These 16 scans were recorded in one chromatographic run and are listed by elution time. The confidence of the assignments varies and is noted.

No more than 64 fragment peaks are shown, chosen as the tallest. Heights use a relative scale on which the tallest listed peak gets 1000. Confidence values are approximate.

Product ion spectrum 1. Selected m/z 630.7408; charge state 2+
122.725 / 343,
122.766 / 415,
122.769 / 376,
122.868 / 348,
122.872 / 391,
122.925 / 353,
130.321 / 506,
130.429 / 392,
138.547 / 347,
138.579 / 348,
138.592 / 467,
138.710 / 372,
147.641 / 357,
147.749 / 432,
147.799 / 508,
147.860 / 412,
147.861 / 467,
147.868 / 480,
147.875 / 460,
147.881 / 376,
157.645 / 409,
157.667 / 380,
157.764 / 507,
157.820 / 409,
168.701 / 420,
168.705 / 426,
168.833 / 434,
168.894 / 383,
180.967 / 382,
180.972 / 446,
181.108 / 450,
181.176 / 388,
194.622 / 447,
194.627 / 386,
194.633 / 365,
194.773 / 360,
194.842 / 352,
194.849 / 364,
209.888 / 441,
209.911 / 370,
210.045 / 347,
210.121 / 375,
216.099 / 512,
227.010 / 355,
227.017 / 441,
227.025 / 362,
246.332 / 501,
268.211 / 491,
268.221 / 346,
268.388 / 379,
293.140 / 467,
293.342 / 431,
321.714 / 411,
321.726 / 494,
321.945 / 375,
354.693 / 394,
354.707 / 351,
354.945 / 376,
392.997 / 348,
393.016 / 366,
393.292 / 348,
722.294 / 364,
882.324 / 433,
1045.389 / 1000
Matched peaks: 216.099 = b2, 722.294 = y6, 882.324 = y7, 1045.389 = y8
Suggested sequence: SQYC(+57.02)NDC(+57.02)GTR - weak
Neutral mass: 1259.467 Da

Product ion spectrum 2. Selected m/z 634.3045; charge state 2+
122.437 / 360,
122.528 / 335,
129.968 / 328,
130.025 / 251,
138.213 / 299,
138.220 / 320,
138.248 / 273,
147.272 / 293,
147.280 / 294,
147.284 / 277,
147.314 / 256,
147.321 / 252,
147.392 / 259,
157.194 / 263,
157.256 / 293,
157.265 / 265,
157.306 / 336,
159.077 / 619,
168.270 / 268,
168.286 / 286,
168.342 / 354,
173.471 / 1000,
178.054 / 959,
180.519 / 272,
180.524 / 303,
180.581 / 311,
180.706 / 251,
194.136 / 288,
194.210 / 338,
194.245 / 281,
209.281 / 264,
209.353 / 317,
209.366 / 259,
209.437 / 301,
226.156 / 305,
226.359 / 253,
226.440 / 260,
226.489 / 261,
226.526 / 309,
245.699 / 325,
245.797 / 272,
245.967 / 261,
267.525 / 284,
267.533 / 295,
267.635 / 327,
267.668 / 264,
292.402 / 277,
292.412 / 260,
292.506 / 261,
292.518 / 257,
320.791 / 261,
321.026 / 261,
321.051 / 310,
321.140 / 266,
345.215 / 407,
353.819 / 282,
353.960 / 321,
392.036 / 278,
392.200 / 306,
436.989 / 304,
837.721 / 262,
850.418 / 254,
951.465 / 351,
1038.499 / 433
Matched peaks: 159.077 = b2, 345.215 = y3, 850.418 = y8, 951.465 = y9, 1038.499 = y10
Suggested sequence: TGASTDSTTTPKT - strong
Calculated mass: 1266.5939 Da
Error: +0.4 ppm
Taxon: Kuenenia stuttgartiensis
Neutral mass: 1266.594 Da

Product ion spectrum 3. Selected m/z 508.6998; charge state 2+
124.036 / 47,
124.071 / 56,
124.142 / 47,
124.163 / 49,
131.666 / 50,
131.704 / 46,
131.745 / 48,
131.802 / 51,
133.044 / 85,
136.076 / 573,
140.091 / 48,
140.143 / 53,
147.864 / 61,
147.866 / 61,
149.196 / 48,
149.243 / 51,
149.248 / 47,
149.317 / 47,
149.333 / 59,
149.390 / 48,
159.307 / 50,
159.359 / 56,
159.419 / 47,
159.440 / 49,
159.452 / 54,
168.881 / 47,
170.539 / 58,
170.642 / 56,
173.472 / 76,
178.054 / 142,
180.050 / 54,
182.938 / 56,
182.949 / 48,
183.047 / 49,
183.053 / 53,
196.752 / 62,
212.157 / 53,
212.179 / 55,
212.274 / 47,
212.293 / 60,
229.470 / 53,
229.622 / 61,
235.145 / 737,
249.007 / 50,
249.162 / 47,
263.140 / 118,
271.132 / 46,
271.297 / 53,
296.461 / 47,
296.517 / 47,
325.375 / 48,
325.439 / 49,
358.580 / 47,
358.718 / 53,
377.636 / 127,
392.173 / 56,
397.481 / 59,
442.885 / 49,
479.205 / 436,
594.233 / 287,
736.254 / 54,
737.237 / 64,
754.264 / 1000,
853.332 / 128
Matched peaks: 133.044 = imm(C(cam)), 136.076 = imm(Y), 235.145 = a2, 263.140 = b2, 377.636 = y6^2, 392.173 = y3, 479.205 = y4, 594.233 = y5, 736.254 = y6-H2O, 737.237 = y6-NH3, 754.264 = y6, 853.332 = y7
Suggested sequence: YVC(+57.02)N(+0.98)SC(+57.02)GR - very strong
Calculated mass: 1015.3852 Da
Error: -0.1 ppm
Taxon: Kuenenia stuttgartiensis
Neutral mass: 1015.385 Da

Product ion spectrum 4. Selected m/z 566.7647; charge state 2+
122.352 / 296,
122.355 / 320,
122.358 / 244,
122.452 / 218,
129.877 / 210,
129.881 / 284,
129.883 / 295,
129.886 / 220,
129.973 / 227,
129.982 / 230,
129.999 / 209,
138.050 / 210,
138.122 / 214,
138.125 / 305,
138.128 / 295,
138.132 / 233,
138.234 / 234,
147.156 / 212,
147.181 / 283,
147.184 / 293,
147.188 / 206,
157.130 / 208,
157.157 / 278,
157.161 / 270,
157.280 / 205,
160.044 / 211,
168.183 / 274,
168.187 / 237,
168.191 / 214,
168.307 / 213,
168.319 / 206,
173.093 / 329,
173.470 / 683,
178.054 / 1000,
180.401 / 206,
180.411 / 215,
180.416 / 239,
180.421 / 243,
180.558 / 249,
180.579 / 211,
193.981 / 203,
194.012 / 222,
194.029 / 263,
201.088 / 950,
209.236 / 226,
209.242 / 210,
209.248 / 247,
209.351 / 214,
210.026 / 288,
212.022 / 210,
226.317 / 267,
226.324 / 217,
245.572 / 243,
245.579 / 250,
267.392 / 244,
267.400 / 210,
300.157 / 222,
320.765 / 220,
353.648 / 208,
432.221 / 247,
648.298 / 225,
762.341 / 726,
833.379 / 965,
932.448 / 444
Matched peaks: 173.093 = a2, 201.088 = b2, 300.157 = b3, 432.221 = y4, 648.298 = y6, 762.341 = y7, 833.379 = y8, 932.448 = y9
Suggested sequence: AEVANTDAEGR - very strong
Calculated mass: 1131.5156 Da
Error: -0.7 ppm
Taxon: Kuenenia stuttgartiensis
Neutral mass: 1131.515 Da

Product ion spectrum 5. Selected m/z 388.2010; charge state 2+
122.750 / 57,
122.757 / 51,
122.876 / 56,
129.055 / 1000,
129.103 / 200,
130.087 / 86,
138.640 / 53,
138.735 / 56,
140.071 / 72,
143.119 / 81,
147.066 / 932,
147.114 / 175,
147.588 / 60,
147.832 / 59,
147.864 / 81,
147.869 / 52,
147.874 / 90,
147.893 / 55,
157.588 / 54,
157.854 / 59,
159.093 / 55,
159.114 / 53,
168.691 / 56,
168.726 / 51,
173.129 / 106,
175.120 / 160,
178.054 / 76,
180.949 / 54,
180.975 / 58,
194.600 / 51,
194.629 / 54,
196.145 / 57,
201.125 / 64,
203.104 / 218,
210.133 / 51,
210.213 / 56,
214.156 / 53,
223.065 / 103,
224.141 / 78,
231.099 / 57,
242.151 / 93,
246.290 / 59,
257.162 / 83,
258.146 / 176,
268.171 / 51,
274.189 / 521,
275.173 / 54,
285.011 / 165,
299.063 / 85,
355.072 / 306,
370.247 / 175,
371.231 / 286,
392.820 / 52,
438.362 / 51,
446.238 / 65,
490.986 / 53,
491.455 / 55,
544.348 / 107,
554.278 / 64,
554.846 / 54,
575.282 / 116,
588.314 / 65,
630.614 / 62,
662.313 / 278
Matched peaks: 173.129 = a2, 175.120 = y1, 201.125 = b2, 257.162 = y2-NH3, 274.189 = y2, 446.238 = y4, 575.282 = y5, 662.313 = y6
Suggested sequence: LSEGDVR - very strong
Calculated mass: 774.3872 Da
Error: +0.3 ppm
Neutral mass: 774.387 Da

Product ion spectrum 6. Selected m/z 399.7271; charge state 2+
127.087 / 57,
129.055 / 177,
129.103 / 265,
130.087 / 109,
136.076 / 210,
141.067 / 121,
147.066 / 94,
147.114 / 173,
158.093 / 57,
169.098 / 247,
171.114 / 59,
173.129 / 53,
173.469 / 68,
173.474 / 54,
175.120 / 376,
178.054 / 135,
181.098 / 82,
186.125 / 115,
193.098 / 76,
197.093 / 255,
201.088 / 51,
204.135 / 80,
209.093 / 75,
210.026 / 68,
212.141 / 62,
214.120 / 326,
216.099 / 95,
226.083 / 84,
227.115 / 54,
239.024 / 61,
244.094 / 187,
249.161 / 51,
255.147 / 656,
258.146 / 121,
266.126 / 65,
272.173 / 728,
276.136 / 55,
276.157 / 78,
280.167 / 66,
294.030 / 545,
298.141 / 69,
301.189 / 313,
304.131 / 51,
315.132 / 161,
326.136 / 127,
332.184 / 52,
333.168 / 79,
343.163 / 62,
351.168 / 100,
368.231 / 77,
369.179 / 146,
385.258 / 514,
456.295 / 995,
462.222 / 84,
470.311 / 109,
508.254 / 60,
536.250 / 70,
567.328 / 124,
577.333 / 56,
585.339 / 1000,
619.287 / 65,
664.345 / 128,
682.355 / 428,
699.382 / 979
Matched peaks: 158.093 = y1-NH3, 175.120 = y1, 186.125 = a2, 197.093 = b2-NH3, 201.088 = int(EA), 214.120 = b2, 216.099 = int(NE-CO), 226.083 = int(NE-H2O), 244.094 = int(NE), 255.147 = y2-NH3, 272.173 = y2, 315.132 = int(NEA), 326.136 = b3-NH3, 343.163 = b3, 368.231 = y3-NH3, 385.258 = y3, 456.295 = y4, 567.328 = y5-H2O, 585.339 = y5, 682.355 = y6-NH3, 699.382 = y6
Suggested sequence: VNEALPR - very strong
Calculated mass: 797.4396 Da
Error: +0.1 ppm
Taxon: Kuenenia stuttgartiensis
Neutral mass: 797.440 Da

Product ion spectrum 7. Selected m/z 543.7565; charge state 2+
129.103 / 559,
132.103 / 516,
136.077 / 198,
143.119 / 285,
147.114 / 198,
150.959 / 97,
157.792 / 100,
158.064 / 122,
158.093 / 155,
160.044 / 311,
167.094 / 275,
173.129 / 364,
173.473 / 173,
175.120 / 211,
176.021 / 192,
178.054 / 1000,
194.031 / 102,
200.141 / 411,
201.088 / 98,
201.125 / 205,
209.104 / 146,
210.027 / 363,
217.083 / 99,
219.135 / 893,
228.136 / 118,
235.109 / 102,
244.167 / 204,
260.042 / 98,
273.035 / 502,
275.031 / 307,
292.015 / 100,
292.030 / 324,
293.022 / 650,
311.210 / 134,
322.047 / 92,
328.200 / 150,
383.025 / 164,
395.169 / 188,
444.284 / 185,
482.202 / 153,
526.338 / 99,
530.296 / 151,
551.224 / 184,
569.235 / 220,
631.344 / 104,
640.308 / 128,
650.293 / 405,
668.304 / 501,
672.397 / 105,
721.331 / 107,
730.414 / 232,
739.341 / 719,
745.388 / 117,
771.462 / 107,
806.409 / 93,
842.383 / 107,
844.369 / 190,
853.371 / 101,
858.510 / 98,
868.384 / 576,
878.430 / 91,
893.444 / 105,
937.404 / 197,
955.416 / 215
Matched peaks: 132.103 = y1, 201.088 = b2, 201.125 = y2-H2O, 219.135 = y2, 395.169 = b3, 482.202 = b4, 551.224 = b5-H2O, 569.235 = b5, 640.308 = a6, 650.293 = b6-H2O, 668.304 = b6, 721.331 = b7-H2O, 739.341 = b7, 868.384 = b8, 937.404 = b9-H2O, 955.416 = b9
Suggested sequence: AEH(+57.02)SSVAESI - moderate / (+57.02)-AEHSSVAESI - very weak
The peaks do not settle the modification site.
Neutral mass: 1085.498 Da

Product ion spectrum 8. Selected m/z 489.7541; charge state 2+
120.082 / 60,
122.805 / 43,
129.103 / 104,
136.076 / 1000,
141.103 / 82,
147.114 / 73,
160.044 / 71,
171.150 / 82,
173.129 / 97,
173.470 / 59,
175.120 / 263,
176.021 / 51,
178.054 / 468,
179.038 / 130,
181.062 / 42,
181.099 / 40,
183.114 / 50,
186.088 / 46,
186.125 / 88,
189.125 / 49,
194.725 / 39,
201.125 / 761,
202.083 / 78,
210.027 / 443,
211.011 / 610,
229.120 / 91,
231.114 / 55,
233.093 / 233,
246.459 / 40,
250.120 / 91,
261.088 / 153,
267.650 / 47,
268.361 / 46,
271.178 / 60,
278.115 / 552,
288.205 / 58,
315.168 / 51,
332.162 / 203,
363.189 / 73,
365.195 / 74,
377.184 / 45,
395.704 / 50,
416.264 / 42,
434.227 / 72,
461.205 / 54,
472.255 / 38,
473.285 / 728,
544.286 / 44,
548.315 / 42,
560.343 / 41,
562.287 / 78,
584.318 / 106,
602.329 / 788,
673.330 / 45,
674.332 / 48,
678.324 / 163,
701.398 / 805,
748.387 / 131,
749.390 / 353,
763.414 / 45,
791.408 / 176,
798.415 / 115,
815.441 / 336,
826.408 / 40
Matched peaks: 136.076 = imm(Y), 175.120 = y1, 186.088 = int(GQ), 201.125 = int(VE-CO), 229.120 = int(VE), 250.120 = a2, 261.088 = b2-NH3, 271.178 = y2-NH3, 278.115 = b2, 288.205 = y2, 377.184 = b3, 416.264 = y3, 473.285 = y4, 584.318 = y5-H2O, 602.329 = y5, 701.398 = y6, 798.415 = y7-NH3, 815.441 = y7
Suggested sequence: YNVEGQLR - very strong
Calculated mass: 977.4930 Da
Error: +0.6 ppm
Taxon: Kuenenia stuttgartiensis
Neutral mass: 977.494 Da

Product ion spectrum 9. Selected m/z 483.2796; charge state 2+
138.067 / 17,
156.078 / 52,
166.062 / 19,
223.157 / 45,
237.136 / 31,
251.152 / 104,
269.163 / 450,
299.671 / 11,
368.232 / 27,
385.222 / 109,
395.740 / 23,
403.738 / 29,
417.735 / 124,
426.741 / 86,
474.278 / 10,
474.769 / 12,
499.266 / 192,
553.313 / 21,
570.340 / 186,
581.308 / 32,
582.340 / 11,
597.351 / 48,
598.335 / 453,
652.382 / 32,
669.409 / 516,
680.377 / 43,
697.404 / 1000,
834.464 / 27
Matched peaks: 237.136 = int(VH), 251.152 = y2-H2O, 269.163 = y2, 299.671 = b5^2, 368.232 = y3, 385.222 = b3, 417.735 = b7^2, 474.278 = parent-H2O^2, 474.769 = parent-NH3^2, 499.266 = b4, 570.340 = a5, 581.308 = b5-NH3, 598.335 = b5, 669.409 = a6, 680.377 = b6-NH3, 697.404 = b6, 834.464 = b7
Suggested sequence: RLDNVVHL - very strong
Calculated mass: 964.5454 Da
Error: -0.8 ppm
Taxon: Kuenenia stuttgartiensis
Neutral mass: 964.545 Da

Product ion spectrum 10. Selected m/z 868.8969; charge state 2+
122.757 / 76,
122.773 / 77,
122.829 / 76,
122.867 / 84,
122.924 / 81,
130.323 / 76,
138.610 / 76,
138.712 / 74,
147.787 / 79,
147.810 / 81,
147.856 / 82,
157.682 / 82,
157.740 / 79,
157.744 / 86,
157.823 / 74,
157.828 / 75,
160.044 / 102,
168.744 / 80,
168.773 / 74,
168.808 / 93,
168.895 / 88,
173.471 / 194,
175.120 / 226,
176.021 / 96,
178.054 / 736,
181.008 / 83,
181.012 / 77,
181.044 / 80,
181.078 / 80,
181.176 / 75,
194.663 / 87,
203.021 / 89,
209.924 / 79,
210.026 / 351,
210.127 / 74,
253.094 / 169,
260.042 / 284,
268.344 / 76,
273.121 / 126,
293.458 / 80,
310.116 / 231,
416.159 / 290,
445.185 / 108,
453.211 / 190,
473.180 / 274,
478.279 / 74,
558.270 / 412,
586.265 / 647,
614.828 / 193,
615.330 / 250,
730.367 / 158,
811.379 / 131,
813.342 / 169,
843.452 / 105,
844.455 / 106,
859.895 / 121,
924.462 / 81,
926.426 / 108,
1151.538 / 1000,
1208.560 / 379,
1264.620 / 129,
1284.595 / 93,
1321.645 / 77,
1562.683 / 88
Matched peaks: 175.120 = y1, 273.121 = y2-NH3, 310.116 = b2, 445.185 = a3, 453.211 = y3, 473.180 = b3, 558.270 = a4, 586.265 = b4, 811.379 = b6, 813.342 = y7, 859.895 = parent-H2O^2, 924.462 = b7, 926.426 = y8, 1151.538 = y10, 1264.620 = y11, 1284.595 = b11, 1562.683 = b13
Suggested sequence: DH(+57.02)YLPQLGTSDYDR - weak / (+57.02)-DHYLPQLGTSDYDR - very weak
The peaks do not settle the modification site.
Neutral mass: 1735.779 Da

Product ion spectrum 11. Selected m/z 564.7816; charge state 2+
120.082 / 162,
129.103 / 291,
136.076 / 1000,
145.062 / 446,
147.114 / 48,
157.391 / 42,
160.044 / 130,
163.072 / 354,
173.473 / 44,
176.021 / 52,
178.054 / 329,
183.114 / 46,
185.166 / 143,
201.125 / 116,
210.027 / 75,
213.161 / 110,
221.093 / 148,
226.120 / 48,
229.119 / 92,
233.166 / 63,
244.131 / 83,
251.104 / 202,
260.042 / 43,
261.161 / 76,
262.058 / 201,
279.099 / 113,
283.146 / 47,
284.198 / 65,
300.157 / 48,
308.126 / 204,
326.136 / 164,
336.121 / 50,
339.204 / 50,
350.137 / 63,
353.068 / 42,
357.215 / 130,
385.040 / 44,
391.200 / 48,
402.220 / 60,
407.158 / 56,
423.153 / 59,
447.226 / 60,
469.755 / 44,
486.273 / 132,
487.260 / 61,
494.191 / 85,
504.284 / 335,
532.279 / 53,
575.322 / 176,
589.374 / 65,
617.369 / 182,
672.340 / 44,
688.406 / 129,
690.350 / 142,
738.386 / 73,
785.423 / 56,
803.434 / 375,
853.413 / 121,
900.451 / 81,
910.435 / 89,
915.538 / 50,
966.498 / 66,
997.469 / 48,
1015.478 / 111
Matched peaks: 120.082 = imm(F), 136.076 = imm(Y), 145.062 = y2-H2O, 163.072 = y2, 201.125 = a2, 221.093 = int(YG), 229.119 = b2, 233.166 = int(FI-CO), 244.131 = int(DK), 251.104 = int(DY-CO), 261.161 = int(FI), 279.099 = int(DY), 300.157 = int(IAD), 308.126 = y3-H2O, 326.136 = y3, 336.121 = int(DYG), 339.204 = b3-H2O, 350.137 = int(ADY), 357.215 = b3, 391.200 = int(DKF), 402.220 = b7^2, 407.158 = int(ADYG), 423.153 = y4-H2O, 447.226 = int(FIAD), 486.273 = b4-H2O, 487.260 = b4-NH3, 494.191 = y5-H2O, 504.284 = b4, 589.374 = a5, 617.369 = b5, 688.406 = b6, 785.423 = b7-H2O, 803.434 = b7, 900.451 = y8, 966.498 = b8, 997.469 = y9-H2O, 1015.478 = y9
Suggested sequence: IDKFIADYGS - very strong
Calculated mass: 1127.5499 Da
Error: -1.1 ppm
Taxon: Kuenenia stuttgartiensis
Neutral mass: 1127.549 Da

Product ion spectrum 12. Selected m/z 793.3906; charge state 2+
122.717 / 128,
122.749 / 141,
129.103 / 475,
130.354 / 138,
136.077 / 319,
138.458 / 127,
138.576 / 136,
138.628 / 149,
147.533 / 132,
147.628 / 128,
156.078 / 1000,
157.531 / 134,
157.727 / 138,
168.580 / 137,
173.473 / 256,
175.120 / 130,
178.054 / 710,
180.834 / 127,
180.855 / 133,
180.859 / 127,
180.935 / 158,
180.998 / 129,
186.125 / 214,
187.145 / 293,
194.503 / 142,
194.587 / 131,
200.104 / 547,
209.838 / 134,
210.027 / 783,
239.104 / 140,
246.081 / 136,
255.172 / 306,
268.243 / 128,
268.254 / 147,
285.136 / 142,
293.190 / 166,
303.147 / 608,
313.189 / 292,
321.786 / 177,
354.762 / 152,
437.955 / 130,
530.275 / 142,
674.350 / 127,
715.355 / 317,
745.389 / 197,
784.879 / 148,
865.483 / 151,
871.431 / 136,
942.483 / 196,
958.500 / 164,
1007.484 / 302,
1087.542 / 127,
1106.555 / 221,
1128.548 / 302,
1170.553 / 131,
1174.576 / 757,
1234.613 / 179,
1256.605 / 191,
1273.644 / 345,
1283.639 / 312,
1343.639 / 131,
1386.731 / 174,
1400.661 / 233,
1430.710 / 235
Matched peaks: 156.078 = y1, 186.125 = b2, 285.136 = y2-H2O, 303.147 = y2, 530.275 = y4, 715.355 = y6, 784.879 = parent-NH3^2, 871.431 = b10, 942.483 = y8, 1128.548 = y10, 1170.553 = b13, 1256.605 = y12, 1283.639 = b14, 1343.639 = y13, 1400.661 = y14, 1430.710 = b15
Suggested sequence: GKGSGAGENLGQNIFH - very strong
Calculated mass: 1584.7645 Da
Error: +1.4 ppm
Neutral mass: 1584.767 Da

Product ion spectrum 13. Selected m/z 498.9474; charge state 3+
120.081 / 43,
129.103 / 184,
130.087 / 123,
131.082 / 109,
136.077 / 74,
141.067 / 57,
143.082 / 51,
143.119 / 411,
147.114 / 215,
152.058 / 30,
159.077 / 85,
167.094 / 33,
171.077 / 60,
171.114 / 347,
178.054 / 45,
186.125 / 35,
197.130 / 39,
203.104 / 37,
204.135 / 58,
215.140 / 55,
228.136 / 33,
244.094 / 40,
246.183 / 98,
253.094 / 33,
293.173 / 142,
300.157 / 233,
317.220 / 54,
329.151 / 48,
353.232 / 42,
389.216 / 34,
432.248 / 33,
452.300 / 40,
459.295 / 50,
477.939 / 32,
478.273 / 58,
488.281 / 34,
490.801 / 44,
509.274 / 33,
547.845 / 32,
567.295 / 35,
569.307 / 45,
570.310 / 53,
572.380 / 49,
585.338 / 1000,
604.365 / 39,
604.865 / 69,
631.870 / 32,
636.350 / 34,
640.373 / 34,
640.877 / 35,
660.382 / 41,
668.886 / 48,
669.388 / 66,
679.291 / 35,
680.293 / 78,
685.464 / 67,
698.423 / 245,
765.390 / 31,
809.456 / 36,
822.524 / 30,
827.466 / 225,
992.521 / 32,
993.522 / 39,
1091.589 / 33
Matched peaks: 129.103 = y1-H2O, 130.087 = y1-NH3, 131.082 = a2, 141.067 = b2-H2O, 147.114 = y1, 159.077 = b2, 246.183 = y2, 459.295 = y4, 490.801 = y8^2, 572.380 = y5, 604.365 = y10^2, 668.886 = y11^2, 669.388 = y11^2+i, 685.464 = y6
Suggested sequence: GTENLTH(+57.02)LINVVK - weak
Neutral mass: 1493.820 Da

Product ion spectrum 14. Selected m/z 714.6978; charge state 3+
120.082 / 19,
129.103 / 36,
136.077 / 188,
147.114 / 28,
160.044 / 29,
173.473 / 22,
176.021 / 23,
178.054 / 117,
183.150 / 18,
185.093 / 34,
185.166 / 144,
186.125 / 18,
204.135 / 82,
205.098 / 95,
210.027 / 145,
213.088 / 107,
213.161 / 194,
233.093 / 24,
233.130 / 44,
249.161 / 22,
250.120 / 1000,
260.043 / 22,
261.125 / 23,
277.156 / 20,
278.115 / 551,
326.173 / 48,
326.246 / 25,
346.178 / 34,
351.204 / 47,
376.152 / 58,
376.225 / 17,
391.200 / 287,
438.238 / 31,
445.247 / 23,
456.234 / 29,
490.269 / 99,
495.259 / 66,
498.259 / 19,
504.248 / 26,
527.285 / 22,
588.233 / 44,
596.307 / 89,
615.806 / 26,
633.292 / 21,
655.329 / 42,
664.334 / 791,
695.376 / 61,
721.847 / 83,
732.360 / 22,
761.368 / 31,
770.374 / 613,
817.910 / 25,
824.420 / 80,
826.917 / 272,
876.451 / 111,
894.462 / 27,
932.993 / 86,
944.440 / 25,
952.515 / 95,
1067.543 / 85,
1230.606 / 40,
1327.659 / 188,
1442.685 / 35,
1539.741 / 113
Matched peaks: 120.082 = imm(F), 129.103 = y1-H2O, 136.077 = imm(Y), 147.114 = y1, 185.093 = int(PD-CO), 185.166 = int(IV-CO), 186.125 = y2-H2O, 204.135 = y2, 205.098 = int(FG), 213.088 = int(PD), 213.161 = int(IV), 233.130 = int(PY-CO), 249.161 = int(YI-CO), 250.120 = a2, 261.125 = int(PY), 277.156 = int(YI), 278.115 = b2, 326.173 = int(LPD), 326.246 = int(IVL), 351.204 = y3, 376.152 = int(DPY), 376.225 = int(YIV), 391.200 = b3, 438.238 = y4, 490.269 = b4, 495.259 = y5, 504.248 = int(PYDK), 588.233 = int(PDPYD), 596.307 = y6, 615.806 = y11^2, 633.292 = int(PYDKE), 655.329 = y12-H2O^2, 664.334 = y12^2, 695.376 = y7, 721.847 = y13^2, 732.360 = int(PYDKEV), 761.368 = y14-H2O^2, 770.374 = y14^2, 817.910 = y15-H2O^2, 824.420 = y8, 826.917 = y15^2, 876.451 = y16^2, 932.993 = y17^2, 952.515 = y9, 1067.543 = y10, 1230.606 = y11, 1327.659 = y12, 1442.685 = y13, 1539.741 = y14
Suggested sequence: (+57.02)-GYIVLPDPYDKEVTGSFGK - moderate
Neutral mass: 2141.072 Da

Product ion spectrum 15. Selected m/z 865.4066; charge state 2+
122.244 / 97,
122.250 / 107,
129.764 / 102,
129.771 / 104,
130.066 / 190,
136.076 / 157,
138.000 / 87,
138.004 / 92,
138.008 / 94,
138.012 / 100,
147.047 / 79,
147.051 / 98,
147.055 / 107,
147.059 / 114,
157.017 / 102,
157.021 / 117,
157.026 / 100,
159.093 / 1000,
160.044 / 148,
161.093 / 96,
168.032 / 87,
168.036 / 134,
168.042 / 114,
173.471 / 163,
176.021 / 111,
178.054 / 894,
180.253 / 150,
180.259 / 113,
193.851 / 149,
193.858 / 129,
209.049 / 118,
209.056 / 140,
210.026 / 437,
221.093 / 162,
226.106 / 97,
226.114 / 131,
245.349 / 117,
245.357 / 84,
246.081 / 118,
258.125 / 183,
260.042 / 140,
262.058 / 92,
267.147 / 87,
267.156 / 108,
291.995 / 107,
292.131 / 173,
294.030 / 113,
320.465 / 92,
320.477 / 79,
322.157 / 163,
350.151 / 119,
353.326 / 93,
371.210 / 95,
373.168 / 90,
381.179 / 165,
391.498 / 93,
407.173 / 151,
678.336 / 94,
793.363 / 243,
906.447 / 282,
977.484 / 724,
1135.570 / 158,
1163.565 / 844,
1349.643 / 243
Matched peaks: 136.076 = imm(Y), 159.093 = imm(W), 161.093 = y2, 292.131 = int(YGA), 371.210 = int(IAW), 381.179 = y4, 407.173 = int(WYG), 678.336 = b7, 793.363 = b8, 906.447 = b9, 977.484 = b10, 1135.570 = a11, 1163.565 = b11, 1349.643 = b12
Suggested sequence: GVAHGQQDIAWWYGAA - strong
Calculated mass: 1728.8009 Da
Error: -1.3 ppm
Taxon: Kuenenia stuttgartiensis
Neutral mass: 1728.799 Da

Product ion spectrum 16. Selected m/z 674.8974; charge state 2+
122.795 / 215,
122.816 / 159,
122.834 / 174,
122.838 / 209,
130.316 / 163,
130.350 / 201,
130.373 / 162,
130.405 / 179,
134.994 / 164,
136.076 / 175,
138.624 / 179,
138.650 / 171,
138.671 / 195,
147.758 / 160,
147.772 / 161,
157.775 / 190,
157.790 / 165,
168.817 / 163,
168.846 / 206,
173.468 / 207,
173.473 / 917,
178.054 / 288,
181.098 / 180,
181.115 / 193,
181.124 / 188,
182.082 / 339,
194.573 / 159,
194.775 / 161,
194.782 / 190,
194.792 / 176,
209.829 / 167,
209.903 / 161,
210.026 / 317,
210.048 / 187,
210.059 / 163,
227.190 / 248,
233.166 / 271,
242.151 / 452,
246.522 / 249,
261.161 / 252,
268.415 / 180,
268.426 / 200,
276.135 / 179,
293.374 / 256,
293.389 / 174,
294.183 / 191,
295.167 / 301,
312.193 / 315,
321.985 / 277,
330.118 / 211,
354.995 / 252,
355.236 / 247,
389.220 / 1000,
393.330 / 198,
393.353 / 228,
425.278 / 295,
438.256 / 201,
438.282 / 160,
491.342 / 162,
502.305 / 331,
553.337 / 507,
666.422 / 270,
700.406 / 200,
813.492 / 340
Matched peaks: 136.076 = imm(Y), 182.082 = y1, 233.166 = a2, 261.161 = b2, 294.183 = int(IPT-H2O), 295.167 = y2, 312.193 = int(IPT), 355.236 = int(ILQ), 389.220 = b3, 425.278 = int(IPTI), 502.305 = b4, 553.337 = int(PTILQ), 666.422 = int(PTILQL), 700.406 = b6, 813.492 = b7
Suggested sequence: IFQIPTILQLY - very strong
Calculated mass: 1347.7802 Da
Error: +0.0 ppm
Taxon: Kuenenia stuttgartiensis
Neutral mass: 1347.780 Da

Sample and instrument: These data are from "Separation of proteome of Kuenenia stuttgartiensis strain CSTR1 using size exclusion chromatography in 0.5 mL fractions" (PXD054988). This sample is of Candidatus Kuenenia stuttgartensis origin. Sample details: run type: fraction series; strain: CSTR1; material: cell extract; extract: size exclusion fraction F4 (0.5 mL); fraction: F4. Proteins were subjected to digestion with trypsin. Precursors were fragmented using HCD; instrument: Orbitrap Fusion.